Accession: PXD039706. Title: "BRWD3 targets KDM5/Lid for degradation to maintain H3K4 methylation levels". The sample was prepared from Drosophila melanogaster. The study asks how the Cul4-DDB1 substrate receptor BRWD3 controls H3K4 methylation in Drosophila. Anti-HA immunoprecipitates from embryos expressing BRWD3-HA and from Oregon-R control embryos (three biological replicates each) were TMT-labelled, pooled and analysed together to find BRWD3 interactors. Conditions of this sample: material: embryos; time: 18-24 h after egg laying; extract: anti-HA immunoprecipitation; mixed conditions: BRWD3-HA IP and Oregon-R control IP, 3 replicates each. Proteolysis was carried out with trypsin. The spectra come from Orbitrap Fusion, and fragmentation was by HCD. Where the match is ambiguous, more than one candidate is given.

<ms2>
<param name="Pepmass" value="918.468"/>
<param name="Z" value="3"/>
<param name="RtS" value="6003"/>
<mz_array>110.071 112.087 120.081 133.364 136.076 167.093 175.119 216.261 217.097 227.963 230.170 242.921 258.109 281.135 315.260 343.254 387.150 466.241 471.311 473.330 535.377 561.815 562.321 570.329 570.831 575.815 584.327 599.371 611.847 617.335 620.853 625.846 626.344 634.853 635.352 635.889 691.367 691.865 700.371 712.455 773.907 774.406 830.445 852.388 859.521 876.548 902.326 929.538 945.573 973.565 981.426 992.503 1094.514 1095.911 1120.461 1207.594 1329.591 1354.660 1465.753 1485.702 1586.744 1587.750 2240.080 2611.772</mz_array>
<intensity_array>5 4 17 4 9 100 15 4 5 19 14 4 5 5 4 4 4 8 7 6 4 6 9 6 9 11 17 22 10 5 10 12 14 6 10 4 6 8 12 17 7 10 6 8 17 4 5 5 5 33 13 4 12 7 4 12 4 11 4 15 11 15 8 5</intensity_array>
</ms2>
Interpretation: [+229.1629]-LQQLFNH[+57.0215]TMFILEQEEYQR (90%)
PTMs: a TMT 6/10/11-plex tag on the N-terminus and carbamidomethylation on H7
Theoretical neutral mass: 2752.3846 Da
Bond coverage: 15 of 18
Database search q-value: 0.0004
Observed mass: 2752.382 Da
Order not shown by the fragments: Q14-E16, Y17-Q18
Ions assigned:
imm(H)	110.071
imm(R-17)	112.087
imm(F)	120.081
imm(Y)	136.076
y1	175.119
whole tag	230.170
int(EQ)	258.109
a1	315.260
b1	343.254
int(EQE)	387.150
y3	466.241
b2	471.311
b7-17^2	575.815
b7^2	584.327
b3	599.371
b8-18^2	625.846
b8-18^2 iso1	626.344
b8^2	634.853
b9-18^2	691.367
b9-18^2 iso1	691.865
b9^2	700.371
b4	712.455
b10^2	773.907
b10^2 iso1	774.406
b11^2	830.445
y6	852.388
b5	859.521
a6	945.573
b6	973.565
y7	981.426
y8	1094.514
y9	1207.594
y10	1354.660
y11	1485.702
y12	1586.744
y12 iso1	1587.750